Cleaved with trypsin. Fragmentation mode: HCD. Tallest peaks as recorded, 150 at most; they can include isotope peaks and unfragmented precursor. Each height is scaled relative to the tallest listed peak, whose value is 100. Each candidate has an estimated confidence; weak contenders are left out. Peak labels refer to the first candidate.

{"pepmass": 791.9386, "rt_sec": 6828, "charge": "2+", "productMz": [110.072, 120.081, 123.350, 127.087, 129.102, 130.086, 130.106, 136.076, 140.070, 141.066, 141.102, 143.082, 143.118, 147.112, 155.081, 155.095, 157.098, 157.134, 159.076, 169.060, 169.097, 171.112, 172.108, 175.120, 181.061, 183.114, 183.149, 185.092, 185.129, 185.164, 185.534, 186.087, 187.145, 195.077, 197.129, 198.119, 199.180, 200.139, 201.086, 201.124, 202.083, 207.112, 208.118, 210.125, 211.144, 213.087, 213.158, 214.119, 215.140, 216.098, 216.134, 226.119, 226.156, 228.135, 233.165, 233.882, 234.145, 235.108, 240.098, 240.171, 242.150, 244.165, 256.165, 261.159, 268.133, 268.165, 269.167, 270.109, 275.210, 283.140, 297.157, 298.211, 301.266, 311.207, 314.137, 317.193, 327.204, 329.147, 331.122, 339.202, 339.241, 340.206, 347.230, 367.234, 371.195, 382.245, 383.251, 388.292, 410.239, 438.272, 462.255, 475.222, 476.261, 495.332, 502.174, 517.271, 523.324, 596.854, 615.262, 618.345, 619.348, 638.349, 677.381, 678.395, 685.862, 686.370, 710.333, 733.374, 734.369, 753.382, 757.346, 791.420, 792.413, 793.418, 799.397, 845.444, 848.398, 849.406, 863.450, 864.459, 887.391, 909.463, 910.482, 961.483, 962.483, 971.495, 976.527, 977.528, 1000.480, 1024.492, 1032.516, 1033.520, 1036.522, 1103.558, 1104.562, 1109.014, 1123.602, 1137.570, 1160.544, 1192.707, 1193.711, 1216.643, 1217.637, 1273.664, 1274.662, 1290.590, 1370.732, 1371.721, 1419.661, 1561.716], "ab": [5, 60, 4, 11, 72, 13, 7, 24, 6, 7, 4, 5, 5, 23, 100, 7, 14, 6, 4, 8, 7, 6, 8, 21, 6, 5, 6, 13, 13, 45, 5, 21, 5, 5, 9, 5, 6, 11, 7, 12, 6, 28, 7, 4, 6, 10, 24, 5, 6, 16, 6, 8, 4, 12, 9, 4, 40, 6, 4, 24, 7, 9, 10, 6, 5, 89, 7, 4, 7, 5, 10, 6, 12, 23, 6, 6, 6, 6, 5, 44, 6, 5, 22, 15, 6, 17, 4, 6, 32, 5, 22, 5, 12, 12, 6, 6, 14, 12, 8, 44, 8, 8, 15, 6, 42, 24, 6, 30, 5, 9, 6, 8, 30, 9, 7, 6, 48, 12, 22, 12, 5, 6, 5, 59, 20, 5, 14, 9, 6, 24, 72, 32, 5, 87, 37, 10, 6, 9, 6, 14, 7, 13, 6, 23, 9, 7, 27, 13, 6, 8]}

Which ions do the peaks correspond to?
mz,ion
268.165,int(LPG)
1103.558,y11
129.102,y1-H2O
1032.516,y10
961.483,y9
848.398,y8
185.164,a2
339.202,int(PGIA)
618.345,y6
685.862,y14++
234.145,y2
1104.562,y11 isotope
410.239,int(PGIAA)
1033.520,y10 isotope
733.374,y7
213.158,b2
686.370,y14++ isotope
1273.664,y13
147.112,y1
347.230,y3
462.255,y4
962.483,y9 isotope
367.234,b4
523.324,int(PGIAAL)
130.086,y1-NH3
1216.643,y12
849.406,y8 isotope
256.165,int(IAA)
1274.662,y13 isotope
619.348,y6 isotope
269.167,int(LPG) isotope
130.106,y1-H2O isotope
242.150,int(GIA)
339.241,a4
371.195,int(AALD)
1217.637,y12 isotope
216.134,y2-H2O
340.206,int(PGIA) isotope

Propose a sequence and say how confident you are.
VLPGIAALDN[Deamidated]GVDISK [confident]

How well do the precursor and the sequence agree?
Since the calculated m/z is 791.9380, the error works out to +0.8 ppm.

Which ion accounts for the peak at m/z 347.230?
The ion observed at m/z 347.230 is y3. It represents the last 3 residues (ISK), charge 1+.